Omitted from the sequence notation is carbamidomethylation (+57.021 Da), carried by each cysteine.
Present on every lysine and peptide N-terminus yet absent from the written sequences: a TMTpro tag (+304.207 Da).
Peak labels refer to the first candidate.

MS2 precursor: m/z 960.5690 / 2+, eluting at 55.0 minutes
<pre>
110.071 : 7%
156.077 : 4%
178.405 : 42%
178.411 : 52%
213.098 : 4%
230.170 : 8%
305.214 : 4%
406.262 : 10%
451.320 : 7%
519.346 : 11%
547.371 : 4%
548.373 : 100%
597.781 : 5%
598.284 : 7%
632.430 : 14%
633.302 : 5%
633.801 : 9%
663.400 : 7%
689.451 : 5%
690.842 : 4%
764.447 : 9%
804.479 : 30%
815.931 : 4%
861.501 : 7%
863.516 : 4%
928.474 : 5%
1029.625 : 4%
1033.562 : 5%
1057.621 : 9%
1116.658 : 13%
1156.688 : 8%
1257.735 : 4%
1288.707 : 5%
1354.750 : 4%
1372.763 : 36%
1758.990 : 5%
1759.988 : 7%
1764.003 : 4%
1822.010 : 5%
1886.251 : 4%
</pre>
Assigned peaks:
305.214 cleaved tag
406.262 b1
451.320 y1
519.346 b2
548.373 y2
632.430 b3
663.400 y3
689.451 b4
764.447 y4
804.479 b5
861.501 b6
863.516 y5
1029.625 a8
1057.621 b8
1116.658 y8
1156.688 b9
1257.735 b10
1288.707 y10
1354.750 b11-H2O
1372.763 b11
Shortlist:
#1 TLLGDGPVVTDPK: 99%
Mods: only the fixed ones | Formula: C74[13C]14H148N16[15N]4O26 | Mass error: +0.5 ppm | Intensity explained: 61% | Bonds covered: 11 of 12 | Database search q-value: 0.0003 | Protein match: Rho GDP-dissociation inhibitor 2 (ARHGDIB, P52566) | Location: 51-63 | Observed mass: 1919.123 Da | Residues the ladder does not order: P7-V8

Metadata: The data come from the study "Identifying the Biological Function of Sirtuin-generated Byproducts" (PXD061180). The sample under study is from Homo sapiens. Sample conditions: strain: HCT116; material: cell lysate; extract: soluble fraction after 48-58 °C heat gradient; multiplexed treatments: water control, O-acetyl-ADP-ribose, ADP-ribose, nicotinamide, NAD, AMP (1 mM each). Protein digestion was performed with trypsin. Spectra were recorded on Orbitrap Fusion Lumos using HCD fragmentation.